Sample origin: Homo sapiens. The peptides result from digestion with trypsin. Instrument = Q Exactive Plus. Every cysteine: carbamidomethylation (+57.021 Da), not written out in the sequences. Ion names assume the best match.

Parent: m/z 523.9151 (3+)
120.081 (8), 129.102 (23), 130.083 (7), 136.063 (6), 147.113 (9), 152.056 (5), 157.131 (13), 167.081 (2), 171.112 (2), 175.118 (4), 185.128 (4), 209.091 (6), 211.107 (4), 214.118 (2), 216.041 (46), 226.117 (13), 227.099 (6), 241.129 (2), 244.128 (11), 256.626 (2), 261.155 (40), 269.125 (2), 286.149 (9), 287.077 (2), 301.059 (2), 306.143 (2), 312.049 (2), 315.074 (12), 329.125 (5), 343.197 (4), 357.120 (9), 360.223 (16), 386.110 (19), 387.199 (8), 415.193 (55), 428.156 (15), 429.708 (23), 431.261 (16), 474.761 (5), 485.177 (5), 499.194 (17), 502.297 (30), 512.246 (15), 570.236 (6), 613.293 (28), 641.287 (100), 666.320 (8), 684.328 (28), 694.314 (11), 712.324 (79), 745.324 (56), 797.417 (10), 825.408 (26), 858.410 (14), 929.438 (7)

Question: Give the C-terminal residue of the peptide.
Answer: Residue: lysine (K).

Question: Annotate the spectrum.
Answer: y1-H2O = 129.102 | y1 = 147.113 | internal AL-CO = 157.131 | internal AV = 171.112 | internal AL = 185.128 | internal VN = 214.118 | immonium Y(ph) = 216.041 | y2-NH3 = 244.128 | b4^2 = 256.626 | y2 = 261.155 | b2-NH3 = 269.125 | b2 = 286.149 | internal Y(ph)A-CO = 287.077 | internal Y(ph)A = 315.074 | internal LY(ph)-CO = 329.125 | y3-NH3 = 343.197 | internal LY(ph) = 357.120 | y3 = 360.223 | internal Y(ph)AA = 386.110 | a3 = 387.199 | b3 = 415.193 | internal ALY(ph) = 428.156 | y7^2 = 429.708 | y4 = 431.261 | internal Y(ph)AAV = 485.177 | internal ALY(ph)A = 499.194 | y5 = 502.297 | b4 = 512.246 | b9^2 = 570.236 | a5 = 613.293 | b5 = 641.287 | a6 = 684.328 | b6-H2O = 694.314 | b6 = 712.324 | y6 = 745.324 | a7 = 797.417 | b7 = 825.408 | y7 = 858.410 | y8 = 929.438

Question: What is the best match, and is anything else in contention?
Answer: REEPEALY(ph)AAVNK [0.99]